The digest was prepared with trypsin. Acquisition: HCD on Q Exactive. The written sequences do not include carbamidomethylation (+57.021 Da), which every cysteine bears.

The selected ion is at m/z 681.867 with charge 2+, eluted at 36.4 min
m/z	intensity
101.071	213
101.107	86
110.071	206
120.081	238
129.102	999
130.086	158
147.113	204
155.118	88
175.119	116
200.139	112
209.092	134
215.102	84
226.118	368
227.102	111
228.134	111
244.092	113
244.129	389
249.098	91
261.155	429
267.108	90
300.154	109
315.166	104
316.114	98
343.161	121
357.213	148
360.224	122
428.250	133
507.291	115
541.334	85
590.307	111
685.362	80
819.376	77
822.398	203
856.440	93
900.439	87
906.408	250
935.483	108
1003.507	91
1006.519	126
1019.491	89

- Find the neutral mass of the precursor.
  The expression (m/z − 1.00728) × 2 evaluates to 1361.719 Da.

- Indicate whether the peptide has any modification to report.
  Negative.

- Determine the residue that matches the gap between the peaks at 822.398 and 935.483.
  The gap equals 113.085 and corresponds to leucine or isoleucine (L/I), which has a residue mass of 113.084.

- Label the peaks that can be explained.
  147.11 is y1 +K; 261.16 is y2 +N; 360.22 is y3 +V; 507.29 is y4 +F; 822.40 is y7 +GEE; 935.48 is y8 +L; 1006.52 is y9 +A; 244.13 is b2 +KD; 357.21 is b3 +I; 428.25 is b4 +A; 541.33 is b5 +L; 856.44 is b8 +GEE; 1003.51 is b9 +F; 129.10 is y1-H2O; 130.09 is y1-NH3; 226.12 is b2-H2O; 227.10 is b2-NH3; 101.11 is a1; 300.15 is DIA internal; 316.11 is GEE internal; 120.08 is immonium F

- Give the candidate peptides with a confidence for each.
  #1 KDIALGEEFVNK - near certain
Probable second peptide in the scan: VDQLSNDVNAMR, charge 2, m/z 681.33; its peaks: 175.12 is y1; 215.10 is b2; 343.16 is b3; 590.31 is y5; 819.38 is y7; 906.41 is y8; 1019.49 is y9